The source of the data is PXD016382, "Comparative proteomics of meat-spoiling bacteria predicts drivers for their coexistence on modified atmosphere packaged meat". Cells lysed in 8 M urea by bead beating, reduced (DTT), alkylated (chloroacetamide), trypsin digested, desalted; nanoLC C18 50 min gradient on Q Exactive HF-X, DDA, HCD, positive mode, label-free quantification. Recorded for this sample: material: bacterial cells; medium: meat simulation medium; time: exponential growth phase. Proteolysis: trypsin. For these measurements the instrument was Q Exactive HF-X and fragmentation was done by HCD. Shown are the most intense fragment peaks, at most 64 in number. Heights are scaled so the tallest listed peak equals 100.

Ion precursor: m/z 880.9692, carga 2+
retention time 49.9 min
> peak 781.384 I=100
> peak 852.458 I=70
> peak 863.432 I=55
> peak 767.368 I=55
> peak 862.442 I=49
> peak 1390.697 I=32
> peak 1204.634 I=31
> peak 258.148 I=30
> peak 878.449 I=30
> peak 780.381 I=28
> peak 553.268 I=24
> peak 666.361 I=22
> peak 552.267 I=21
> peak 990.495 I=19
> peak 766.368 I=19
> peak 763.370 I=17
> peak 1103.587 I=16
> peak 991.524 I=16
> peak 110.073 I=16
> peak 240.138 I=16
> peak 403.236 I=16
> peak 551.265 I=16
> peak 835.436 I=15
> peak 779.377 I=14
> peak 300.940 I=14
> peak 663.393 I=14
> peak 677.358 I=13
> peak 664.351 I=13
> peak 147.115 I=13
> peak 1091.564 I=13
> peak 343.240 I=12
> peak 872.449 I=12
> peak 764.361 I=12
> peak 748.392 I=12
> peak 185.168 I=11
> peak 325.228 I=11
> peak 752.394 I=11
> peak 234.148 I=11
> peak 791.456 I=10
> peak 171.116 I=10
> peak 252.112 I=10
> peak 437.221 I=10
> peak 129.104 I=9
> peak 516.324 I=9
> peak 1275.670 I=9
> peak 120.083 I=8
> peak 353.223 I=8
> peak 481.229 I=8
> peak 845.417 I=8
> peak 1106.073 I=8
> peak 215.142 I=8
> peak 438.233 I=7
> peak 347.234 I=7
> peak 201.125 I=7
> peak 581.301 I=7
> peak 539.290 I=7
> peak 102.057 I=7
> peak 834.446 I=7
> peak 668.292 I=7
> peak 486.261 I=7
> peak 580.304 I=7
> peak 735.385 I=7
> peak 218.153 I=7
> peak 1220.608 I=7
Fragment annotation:
147.115 → y1 +K
234.148 → y2 +S
347.234 → y3 +L
677.358 → y6 +SNE
748.392 → y7 +A
862.442 → y8 +N
990.495 → y9 +Q
1103.587 → y10 +L
1204.634 → y11 +T
1275.670 → y12 +A
1390.697 → y13 +N(deam)
752.394 → y14^2 +L
171.116 → b2 +LG
258.148 → b3 +S
486.261 → b5 +LN(deam)
129.104 → y1-18
845.417 → y8-17
240.138 → b3-18
353.223 → b4-18
539.290 → b6-18
872.449 → parent-17^2
102.057 → immonium E
Peptide call: LGSLN(deam)ATLQNASNELSK
Certainty: 99%
Formula: C73H125N21O29
Calculated monoisotopic mass: 1759.8952 Da
Precursor mass error: +16.3 ppm
Explained intensity: 31%
Bonds covered: 13 of 16
Residues whose order the peaks leave open: L1-G2, S12-E14